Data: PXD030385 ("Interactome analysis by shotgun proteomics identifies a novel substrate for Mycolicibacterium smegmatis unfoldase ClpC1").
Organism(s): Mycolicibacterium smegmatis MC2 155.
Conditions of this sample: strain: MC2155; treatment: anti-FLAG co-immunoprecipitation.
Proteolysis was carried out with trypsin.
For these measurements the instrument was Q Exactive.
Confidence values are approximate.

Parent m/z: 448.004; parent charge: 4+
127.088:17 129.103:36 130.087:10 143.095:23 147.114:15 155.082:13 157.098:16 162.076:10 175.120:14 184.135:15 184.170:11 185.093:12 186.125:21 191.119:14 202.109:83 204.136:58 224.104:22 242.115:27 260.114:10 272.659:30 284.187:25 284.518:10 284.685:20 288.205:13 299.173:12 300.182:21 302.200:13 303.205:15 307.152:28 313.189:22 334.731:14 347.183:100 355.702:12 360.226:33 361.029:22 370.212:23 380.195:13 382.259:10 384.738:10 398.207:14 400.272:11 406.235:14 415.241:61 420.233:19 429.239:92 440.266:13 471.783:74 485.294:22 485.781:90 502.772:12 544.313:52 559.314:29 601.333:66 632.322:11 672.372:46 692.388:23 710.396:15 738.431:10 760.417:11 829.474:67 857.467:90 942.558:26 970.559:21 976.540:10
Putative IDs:
- PKRPSGSFIFAGPSGVGK 0.99
Modifications: none
Share of listed intensity explained: 56%
Cleavages seen: 11 of 17
Protein match: ATP-dependent Clp protease ATP-binding subunit ClpC1 (clpC1, A0R574)
Residues: 542-559
Species: Mycolicibacterium smegmatis
Fragment ions: 127.088: internal GP-CO; 129.103: y_1-H2O+; 130.087: y_1-NH3+; 147.114: y_1+; 155.082: internal GP; 157.098: internal GV; 185.093: internal PS; 186.125: y_2-H2O+; 204.136: y_2+; 224.104: internal PSG-H2O; 242.115: internal PSG; 272.659: y_6++; 303.205: y_3+; 355.702: b_7++; 360.226: y_4+; 382.259: b_3+; 398.207: internal PSGVG; 420.233: b_8-H2O++; 429.239: b_8++; 485.781: b_9++; 544.313: y_6+; 559.314: b_10++; 601.333: y_7+; 672.372: y_8+; 692.388: b_7-H2O+; 710.396: b_7+; 829.474: a_8+; 857.467: b_8+; 942.558: a_9+; 970.559: b_9+